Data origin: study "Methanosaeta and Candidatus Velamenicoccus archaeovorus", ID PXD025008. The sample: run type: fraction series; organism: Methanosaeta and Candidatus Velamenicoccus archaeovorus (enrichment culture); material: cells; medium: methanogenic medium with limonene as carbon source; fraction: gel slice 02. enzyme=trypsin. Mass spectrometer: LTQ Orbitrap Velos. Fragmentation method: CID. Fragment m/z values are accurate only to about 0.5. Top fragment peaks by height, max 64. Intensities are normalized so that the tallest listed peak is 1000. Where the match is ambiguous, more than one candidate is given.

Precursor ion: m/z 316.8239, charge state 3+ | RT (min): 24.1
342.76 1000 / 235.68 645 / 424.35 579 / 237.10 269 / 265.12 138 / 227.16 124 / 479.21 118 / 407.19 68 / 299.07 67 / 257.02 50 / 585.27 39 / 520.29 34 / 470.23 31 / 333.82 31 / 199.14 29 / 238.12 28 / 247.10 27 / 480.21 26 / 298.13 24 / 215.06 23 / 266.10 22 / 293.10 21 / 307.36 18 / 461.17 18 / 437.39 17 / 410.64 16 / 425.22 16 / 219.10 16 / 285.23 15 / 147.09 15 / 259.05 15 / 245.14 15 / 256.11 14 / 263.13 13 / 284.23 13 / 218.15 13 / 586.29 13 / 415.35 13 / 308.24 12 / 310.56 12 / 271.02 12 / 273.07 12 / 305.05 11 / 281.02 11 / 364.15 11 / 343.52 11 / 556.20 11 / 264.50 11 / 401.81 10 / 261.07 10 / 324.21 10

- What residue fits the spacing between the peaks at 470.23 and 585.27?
  Observed difference: 115.04. Matching residue: aspartate (D). Residue mass: 115.03.

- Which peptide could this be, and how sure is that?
  1. TYVDWHK (high)

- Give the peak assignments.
  235.68 y3(2+)
237.10 a2
247.10 b2-H2O
265.12 b2
293.10 y4(2+)
342.76 y5(2+)
424.35 y6(2+)
470.23 y3
479.21 b4
480.21 b4 iso1
585.27 y4
586.29 y4 iso1